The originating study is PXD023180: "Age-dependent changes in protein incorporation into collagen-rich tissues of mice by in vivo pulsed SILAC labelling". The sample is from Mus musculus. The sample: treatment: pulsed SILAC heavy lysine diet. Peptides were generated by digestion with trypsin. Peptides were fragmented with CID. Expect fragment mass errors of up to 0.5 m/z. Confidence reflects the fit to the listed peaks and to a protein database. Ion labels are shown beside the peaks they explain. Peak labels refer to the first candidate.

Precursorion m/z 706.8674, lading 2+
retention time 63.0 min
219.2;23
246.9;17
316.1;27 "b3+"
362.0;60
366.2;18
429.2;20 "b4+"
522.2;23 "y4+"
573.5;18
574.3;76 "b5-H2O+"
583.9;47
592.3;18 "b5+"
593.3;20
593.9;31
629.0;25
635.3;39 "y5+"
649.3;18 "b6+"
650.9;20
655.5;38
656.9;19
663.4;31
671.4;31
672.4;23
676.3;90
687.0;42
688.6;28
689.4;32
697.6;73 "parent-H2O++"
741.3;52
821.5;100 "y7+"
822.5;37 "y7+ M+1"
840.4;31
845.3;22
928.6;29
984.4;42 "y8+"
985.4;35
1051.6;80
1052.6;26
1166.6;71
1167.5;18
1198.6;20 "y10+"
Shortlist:
#1 VDTLYGEIN[Deamidated]FLK - 0.95
Formula: C66H101N13O21; Calculated mass: 1411.7235 Da; Precursor mass error: -2.3 ppm; Matched intensity: 33%; Bond coverage: 7 of 11; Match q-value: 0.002; Species: Mus musculus; Neutral mass: 1411.720 Da